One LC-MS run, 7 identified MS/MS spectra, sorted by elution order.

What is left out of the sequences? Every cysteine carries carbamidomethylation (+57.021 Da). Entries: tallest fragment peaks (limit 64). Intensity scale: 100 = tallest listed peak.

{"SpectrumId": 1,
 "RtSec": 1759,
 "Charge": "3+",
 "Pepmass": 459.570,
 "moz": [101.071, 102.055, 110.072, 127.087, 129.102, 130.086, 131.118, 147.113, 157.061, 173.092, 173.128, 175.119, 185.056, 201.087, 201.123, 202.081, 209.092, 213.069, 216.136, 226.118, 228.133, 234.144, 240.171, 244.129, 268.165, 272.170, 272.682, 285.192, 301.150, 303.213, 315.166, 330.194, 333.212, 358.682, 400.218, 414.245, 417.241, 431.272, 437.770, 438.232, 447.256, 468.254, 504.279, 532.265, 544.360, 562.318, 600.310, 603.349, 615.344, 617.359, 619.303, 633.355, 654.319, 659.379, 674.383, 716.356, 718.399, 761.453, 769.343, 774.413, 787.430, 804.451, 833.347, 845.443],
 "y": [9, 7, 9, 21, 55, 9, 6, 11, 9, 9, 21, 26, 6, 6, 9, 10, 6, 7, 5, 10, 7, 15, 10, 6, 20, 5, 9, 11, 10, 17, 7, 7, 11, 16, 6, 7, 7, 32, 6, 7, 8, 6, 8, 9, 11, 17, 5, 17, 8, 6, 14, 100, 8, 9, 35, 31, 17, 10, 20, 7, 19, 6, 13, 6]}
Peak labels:
y1 175.119
y2 303.213
y3 431.272
y3++ 216.136
y4 544.360
y4++ 272.682
y5 659.379
y5++ 330.194
y6 774.413
y7 845.443
b4 532.265
b7 833.347
y3-NH3 414.245
b4-CH4SO 468.254
b6-CH4SO 654.319
b7-CH4SO 769.343
Imm-Q 101.071
Proposed peptides:
1. LM(ox)RDADDLQKR, 99%

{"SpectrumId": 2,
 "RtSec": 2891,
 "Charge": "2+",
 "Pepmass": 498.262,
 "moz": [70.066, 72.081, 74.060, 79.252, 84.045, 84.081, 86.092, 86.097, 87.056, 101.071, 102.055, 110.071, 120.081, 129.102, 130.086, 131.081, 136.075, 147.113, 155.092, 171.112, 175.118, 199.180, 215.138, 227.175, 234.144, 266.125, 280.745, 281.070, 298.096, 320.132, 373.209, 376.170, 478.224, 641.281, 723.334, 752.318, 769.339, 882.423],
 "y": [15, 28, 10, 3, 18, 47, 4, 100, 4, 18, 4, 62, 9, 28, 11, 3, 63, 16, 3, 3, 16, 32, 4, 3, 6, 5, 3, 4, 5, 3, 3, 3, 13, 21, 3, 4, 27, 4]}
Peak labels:
y1 175.118
y4 478.224
y5 641.281
y6 769.339
y7 882.423
b2 227.175
y6-NH3 752.318
y6-H2O++ 376.170
a2 199.180
Imm-T 74.060
Imm-Q-NH3 84.045
Imm-L/I 86.097
Imm-Q 101.071
Imm-Y 136.075
Proposed peptides:
1. LLQYSTDR, 99%

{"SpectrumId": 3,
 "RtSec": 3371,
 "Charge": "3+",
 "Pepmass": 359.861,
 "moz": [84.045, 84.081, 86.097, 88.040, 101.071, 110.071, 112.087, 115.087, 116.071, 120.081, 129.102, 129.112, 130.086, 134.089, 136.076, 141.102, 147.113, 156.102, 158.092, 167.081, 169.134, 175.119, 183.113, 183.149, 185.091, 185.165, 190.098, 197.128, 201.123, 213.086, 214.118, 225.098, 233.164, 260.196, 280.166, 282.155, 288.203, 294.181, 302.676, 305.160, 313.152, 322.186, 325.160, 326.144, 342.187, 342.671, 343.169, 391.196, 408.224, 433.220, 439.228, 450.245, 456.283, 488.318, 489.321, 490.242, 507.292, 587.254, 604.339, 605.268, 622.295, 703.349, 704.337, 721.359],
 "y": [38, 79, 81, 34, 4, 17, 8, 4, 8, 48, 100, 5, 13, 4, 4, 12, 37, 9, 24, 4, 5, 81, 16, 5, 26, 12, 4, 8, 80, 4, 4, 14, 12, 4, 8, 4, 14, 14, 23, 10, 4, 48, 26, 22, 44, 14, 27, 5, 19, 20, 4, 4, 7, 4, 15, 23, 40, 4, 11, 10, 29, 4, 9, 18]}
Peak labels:
y1 175.119
y2 322.186
y3 450.245
y5 622.295
y6 721.359
b4 456.283
y1-NH3 158.092
y2-NH3 305.160
y3-NH3 433.220
y4-NH3 490.242
y5-NH3 605.268
y6-H2O 703.349
y6-NH3 704.337
a1 88.040
a2 201.123
Imm-Q-NH3 84.045
Imm-K-NH3 84.081
Imm-L/I 86.097
Imm-Q 101.071
Imm-R-NH3 112.087
Imm-F 120.081
Imm-R 129.112
Proposed peptides:
1. DIKVDGQFR, 99%

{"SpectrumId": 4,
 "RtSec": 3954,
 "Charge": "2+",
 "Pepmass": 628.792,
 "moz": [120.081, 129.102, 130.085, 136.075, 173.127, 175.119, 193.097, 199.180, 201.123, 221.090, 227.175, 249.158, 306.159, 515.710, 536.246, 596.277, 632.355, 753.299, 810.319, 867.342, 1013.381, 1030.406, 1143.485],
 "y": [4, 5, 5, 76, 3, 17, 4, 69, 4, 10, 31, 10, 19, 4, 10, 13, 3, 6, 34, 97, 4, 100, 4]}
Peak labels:
y1 175.119
y2 306.159
y4 536.246
y6 753.299
y7 810.319
y8 867.342
y9 1030.406
y9++ 515.710
y10 1143.485
b2 227.175
y9-NH3 1013.381
a2 199.180
int YG-CO 193.097
int YG 221.090
Imm-Y 136.075
Proposed peptides:
1. LLYGGGCTEMR, 99%

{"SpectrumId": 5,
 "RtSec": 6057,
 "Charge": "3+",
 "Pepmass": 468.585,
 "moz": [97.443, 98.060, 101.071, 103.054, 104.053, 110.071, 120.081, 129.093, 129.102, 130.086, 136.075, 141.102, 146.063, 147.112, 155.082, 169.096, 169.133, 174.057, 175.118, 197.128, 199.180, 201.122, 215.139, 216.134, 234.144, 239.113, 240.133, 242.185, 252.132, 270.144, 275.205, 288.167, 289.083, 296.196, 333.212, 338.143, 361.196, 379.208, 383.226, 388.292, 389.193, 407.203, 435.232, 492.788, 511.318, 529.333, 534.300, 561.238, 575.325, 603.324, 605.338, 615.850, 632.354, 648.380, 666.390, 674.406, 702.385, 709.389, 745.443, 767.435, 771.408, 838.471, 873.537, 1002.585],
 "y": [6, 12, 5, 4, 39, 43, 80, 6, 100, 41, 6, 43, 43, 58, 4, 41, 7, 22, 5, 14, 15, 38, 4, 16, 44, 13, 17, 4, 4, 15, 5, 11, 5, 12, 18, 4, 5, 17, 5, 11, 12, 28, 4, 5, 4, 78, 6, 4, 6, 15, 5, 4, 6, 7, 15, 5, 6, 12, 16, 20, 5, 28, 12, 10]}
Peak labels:
y1 147.112
y2 275.205
y3 388.292
y5 632.354
y6 745.443
y7 873.537
y8 1002.585
y10++ 615.850
b1 174.057
b2 289.083
y1-H2O 129.102
y1-NH3 130.086
y8-H2O++ 492.788
a1 146.063
Imm-M 104.053
Proposed peptides:
1. (ac)-MDIEKIEDLKK, 99%

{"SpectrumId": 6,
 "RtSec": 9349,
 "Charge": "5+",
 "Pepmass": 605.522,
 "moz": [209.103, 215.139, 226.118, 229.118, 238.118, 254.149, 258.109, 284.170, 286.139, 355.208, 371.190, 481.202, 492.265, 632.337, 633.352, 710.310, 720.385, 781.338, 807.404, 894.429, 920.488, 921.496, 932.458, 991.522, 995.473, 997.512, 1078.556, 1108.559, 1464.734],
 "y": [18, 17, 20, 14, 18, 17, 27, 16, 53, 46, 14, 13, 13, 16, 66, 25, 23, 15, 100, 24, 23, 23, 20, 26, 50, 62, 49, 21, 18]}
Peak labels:
y2 284.170
y3 355.208
y4 492.265
y6 720.385
y7 807.404
y8 920.488
y9 991.522
y10 1078.556
b3 286.139
b14 1464.734
int HA 209.103
int LT 215.139
int LD 229.118
int ADA 258.109
int ADAL 371.190
int HLDD 481.202
y8 M+1 921.496
Proposed peptides:
1. VADALTLATQHLDDLPASLSALSDLHAHK, 90%

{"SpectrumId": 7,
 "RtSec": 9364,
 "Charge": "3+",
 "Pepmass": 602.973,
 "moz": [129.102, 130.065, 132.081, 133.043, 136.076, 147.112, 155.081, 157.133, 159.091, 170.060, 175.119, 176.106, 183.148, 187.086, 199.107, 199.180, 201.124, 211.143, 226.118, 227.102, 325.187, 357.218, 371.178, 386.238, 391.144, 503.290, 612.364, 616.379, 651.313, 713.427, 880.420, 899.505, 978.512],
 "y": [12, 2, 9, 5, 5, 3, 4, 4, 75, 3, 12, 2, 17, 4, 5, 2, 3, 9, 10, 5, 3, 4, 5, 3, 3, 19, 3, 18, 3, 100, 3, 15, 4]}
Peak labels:
y1 175.119
y4 503.290
y5 616.379
y6 713.427
y6++ 357.218
y7 899.505
b3-H2O 391.144
int PL-CO 183.148
int PL 211.143
int PIN 325.187
Imm-C(cam) 133.043
Imm-W 159.091
Proposed peptides:
1. FTCPLTGMWPINTLR, 90%

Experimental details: Digestion: trypsin. These spectra were measured on Q Exactive Plus.